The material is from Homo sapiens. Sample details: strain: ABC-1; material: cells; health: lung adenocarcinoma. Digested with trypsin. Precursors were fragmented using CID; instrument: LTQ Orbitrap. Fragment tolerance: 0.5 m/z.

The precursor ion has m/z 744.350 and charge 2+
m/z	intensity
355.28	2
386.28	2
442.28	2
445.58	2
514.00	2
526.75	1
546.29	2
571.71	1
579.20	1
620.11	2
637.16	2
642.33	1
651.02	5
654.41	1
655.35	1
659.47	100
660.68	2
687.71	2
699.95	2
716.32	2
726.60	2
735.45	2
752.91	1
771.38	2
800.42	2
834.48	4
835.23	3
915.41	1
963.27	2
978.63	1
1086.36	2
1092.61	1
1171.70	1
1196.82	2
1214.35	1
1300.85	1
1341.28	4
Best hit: GLPEQEC[+71.0371]EQQQK
Confidence: very likely, 90%
Also possible: none found
Protein match: Involucrin (IVL, P07476)
Position in protein: 69-80
Species: Homo sapiens
Annotated peaks: 637.16 [b6-NH3], 659.47 [y10(2+)], 834.48 [y6], 1341.28 [b11]